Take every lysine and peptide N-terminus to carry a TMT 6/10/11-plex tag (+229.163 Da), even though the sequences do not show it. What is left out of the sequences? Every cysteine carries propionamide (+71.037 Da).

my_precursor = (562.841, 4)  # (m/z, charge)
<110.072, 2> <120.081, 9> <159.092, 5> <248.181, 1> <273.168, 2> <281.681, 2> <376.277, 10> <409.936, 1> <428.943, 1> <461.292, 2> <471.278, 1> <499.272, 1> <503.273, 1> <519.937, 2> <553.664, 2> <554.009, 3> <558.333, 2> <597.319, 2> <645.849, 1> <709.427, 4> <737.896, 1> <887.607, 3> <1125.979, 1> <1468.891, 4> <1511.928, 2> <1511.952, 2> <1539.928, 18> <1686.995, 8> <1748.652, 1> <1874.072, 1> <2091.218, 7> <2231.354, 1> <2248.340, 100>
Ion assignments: 376.277 [y1] | 281.681 [y2++] | 709.427 [y3] | 409.936 [b6+++] | 428.943 [b7+++] | 461.292 [b8+++] | 1468.891 [b9] | 1539.928 [b10] | 1686.995 [b11] | 273.168 [y2-NH3++] | 1511.928 [a10] | 2248.340 [precursor] | 120.081 [imm. F] | 159.092 [imm. W]
ID: KILREEGPSAFWK 0.99
Molecular formula: C97[13C]12H173N22[15N]3O25
From protein: Electrogenic aspartate/glutamate antiporter SLC25A12, mitochondrial (Slc25a12, Q8BH59)
Species: Mus musculus
Order not shown by the fragments: K1-E6

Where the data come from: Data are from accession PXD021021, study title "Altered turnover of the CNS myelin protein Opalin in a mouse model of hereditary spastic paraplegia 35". Organism of origin: Mus musculus. Conditions of this sample: material: brain myelin; mixed conditions: wild type and FA2H knockout at 6, 13 and 17 months. Protease: trypsin. Which instrument? LTQ Orbitrap Velos. Note that fragments of known charge are reported as if singly charged.